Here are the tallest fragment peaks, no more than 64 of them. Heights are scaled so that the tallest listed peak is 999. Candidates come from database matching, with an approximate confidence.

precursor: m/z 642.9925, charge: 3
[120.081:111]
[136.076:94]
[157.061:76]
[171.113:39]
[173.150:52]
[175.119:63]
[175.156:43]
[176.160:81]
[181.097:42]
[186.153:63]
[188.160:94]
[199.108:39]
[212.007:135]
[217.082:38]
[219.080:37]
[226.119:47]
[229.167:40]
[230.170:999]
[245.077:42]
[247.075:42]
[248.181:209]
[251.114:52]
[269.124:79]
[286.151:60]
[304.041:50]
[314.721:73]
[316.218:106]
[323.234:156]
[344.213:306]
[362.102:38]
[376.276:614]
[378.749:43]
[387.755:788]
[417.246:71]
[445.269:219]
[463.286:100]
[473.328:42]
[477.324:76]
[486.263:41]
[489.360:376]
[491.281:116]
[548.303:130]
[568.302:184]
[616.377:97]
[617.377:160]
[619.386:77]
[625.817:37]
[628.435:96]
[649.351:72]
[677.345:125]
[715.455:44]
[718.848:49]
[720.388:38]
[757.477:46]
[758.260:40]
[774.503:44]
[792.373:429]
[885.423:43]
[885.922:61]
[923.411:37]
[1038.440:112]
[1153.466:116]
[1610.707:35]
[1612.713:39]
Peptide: (tmt)-NFGEDMDDERLK(tmt)
Posterior probability: 99%
Lower-ranked matches: nothing close
Mods: a TMT 6/10/11-plex tag on the N-terminus and a TMT 6/10/11-plex tag on K12
Bonds covered: 11 of 11
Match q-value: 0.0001
From protein: Polyadenylate-binding protein 1 (Pabpc1, P29341)
Protein positions: 197-208
Species: Mus musculus
Stretches of unproven order: none
Fragment annotation: 230.17 -> whole tag; 387.76 -> y4++; 376.28 -> y1; 792.37 -> b5; 489.36 -> y2; 344.21 -> b1; 445.27 -> y5++; 568.30 -> y7++; 323.23 -> y3++; 548.30 -> b3; 677.35 -> b4; 491.28 -> b2; 1153.47 -> b8; 1038.44 -> b7; 120.08 -> immonium F; 316.22 -> a1; 463.29 -> a2; 628.44 -> y3-NH3; 314.72 -> y3-NH3++; 649.35 -> a4; 286.15 -> int. ER; 718.85 -> y10++; 757.48 -> y4-NH3; 774.50 -> y4; 378.75 -> y4-H2O++; 245.08 -> int. ED; 247.08 -> int. DM; 217.08 -> int. ED-CO; 362.10 -> int. DMD; 219.08 -> int. DM-CO; 923.41 -> b6; 625.82 -> y8++

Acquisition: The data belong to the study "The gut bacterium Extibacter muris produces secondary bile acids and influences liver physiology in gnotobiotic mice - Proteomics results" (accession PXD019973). This one is from Mus musculus. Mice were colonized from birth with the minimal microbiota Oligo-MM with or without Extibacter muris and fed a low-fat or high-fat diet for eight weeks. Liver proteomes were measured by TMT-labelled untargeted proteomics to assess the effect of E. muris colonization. Sample details: material: liver. The peptides come from proteins digested with trypsin. The peptides were measured on Q Exactive HF.